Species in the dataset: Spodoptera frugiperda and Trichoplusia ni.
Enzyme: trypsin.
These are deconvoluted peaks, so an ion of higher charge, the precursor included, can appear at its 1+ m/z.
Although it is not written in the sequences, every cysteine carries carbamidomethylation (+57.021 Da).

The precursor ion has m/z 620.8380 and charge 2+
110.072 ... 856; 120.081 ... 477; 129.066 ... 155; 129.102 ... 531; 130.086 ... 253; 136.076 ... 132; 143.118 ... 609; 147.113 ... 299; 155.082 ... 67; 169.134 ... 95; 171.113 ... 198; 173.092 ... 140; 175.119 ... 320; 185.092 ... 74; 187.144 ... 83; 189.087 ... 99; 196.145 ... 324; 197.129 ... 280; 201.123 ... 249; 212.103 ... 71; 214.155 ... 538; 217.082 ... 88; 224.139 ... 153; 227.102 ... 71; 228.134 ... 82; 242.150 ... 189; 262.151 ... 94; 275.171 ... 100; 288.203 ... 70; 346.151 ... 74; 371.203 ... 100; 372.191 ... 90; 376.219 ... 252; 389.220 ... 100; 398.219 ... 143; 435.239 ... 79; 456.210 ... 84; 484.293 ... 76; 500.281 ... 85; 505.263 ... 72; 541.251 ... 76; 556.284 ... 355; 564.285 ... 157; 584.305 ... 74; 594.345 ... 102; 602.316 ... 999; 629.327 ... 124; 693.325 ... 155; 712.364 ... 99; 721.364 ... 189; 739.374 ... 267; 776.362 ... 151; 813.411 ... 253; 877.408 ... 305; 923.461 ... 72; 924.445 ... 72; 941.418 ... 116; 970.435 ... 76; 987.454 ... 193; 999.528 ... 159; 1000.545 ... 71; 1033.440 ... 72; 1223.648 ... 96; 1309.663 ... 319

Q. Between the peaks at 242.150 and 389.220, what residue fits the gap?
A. The gap equals 147.070 and corresponds to phenylalanine (F), which has a residue mass of 147.068.

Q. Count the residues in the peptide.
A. A total of 11 residues.

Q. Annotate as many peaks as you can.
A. {"y1 +K": 147.113, "y3 +GA": 275.171, "y4 +T": 376.219, "y5 +E": 505.263, "y6 +P": 602.316, "y7 +H": 739.374, "y9 +FL": 999.528, "b2 +QI": 242.150, "b3 +F": 389.220, "y1-H2O": 129.102, "y1-NH3": 130.086, "y2-NH3": 201.123, "y6-H2O": 584.305, "y7-H2O": 721.364, "b2-H2O": 224.139, "b3-NH3": 372.191, "b4-H2O": 484.293, "a2": 214.155, "int(GA)": 129.066, "int(PE)": 227.102, "int(FLH)": 398.219, "int(PETGA)": 456.210, "imm(H)": 110.072, "imm(F)": 120.081}

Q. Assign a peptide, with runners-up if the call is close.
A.
* QIFLHPETGAK	99%

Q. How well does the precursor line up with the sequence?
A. Against the calculated m/z of 620.8379, the error is +0.2 ppm.

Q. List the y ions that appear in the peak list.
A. y1, y3, y4, y5, y6, y7 and y9.